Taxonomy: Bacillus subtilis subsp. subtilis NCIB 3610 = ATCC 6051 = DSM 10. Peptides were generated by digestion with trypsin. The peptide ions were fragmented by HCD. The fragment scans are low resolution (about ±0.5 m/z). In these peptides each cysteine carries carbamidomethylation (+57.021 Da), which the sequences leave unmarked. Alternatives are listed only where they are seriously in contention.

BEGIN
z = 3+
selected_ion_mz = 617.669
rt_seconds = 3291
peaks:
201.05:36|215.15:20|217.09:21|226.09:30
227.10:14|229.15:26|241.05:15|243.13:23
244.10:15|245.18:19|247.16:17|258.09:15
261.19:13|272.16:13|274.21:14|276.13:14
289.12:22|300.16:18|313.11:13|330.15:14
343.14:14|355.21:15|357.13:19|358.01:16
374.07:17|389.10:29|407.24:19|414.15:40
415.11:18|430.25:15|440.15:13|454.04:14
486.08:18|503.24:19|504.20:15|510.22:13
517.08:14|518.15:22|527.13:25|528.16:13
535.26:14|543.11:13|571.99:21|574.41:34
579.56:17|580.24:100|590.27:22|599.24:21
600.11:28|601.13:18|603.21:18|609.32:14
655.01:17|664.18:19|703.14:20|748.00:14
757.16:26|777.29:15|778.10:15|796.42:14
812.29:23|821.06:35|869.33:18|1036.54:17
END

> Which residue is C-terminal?
That is lysine (K).

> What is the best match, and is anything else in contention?
1) LPQYNSLEELEKFIK (prob. 99%)

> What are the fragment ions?
m/z 389.10: y3-H2O or y6++
m/z 407.24: y3
m/z 518.15: y8++ or y4-NH3
m/z 535.26: y4
m/z 574.41: y9++
m/z 580.24: y14+++
m/z 664.18: y5
m/z 703.14: b6
m/z 777.29: y6
m/z 796.42: b13++
m/z 821.06: y13++
m/z 869.33: y14++